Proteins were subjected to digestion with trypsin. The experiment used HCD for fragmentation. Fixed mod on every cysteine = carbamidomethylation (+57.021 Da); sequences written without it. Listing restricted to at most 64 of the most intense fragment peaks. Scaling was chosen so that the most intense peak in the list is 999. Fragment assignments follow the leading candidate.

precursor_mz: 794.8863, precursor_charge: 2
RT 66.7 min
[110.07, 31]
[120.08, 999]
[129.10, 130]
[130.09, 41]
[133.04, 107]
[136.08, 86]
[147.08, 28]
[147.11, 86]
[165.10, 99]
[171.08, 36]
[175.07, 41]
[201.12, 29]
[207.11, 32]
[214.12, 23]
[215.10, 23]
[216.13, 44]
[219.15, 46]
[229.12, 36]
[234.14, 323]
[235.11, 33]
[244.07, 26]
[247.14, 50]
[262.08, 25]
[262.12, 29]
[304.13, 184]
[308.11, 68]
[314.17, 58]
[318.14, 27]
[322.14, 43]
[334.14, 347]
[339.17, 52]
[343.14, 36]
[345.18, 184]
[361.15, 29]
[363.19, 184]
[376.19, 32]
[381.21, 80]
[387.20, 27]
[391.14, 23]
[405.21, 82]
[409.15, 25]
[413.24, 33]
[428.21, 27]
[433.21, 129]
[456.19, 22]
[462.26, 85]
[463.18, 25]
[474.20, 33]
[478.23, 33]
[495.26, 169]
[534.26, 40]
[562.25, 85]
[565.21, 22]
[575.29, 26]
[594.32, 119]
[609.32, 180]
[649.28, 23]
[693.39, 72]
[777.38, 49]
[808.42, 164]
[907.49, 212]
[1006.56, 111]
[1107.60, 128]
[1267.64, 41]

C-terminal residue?
Lysine [K].

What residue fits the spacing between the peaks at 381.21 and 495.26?
Observed difference: 114.05. Matching residue: asparagine (N). Residue mass: 114.04.

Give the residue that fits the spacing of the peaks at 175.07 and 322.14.
The separation is 147.07, consistent with phenylalanine (F) at residue mass 147.07.

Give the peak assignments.
  147.11 y1 +K
  234.14 y2 +S
  381.21 y3 +F
  495.26 y4 +N
  594.32 y5 +V
  693.39 y6 +V
  808.42 y7 +D
  907.49 y8 +V
  1006.56 y9 +V
  1107.60 y10 +T
  1267.64 y11 +C
  175.07 b2 +SS
  322.14 b3 +F
  129.10 y1-H2O
  130.09 y1-NH3
  216.13 y2-H2O
  478.23 y4-NH3
  304.13 b3-H2O
  565.21 b5-H2O
  147.08 a2
  201.12 int. TV
  207.11 int. SF-CO
  214.12 int. VN
  215.10 int. VD
  235.11 int. SF
  244.07 int. CT-H2O
  262.08 int. CT
  262.12 int. NF
  308.11 int. FC
  314.17 int. VVD
  343.14 int. CTV-H2O
  361.15 int. CTV
  391.14 int. FCT-H2O
  409.15 int. FCT
  413.24 int. VVDV
  428.21 int. DVVN
  120.08 imm. F
  133.04 imm. C(cam)

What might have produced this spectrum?
SSFCTVVDVVNFSK
Est. probability: 0.99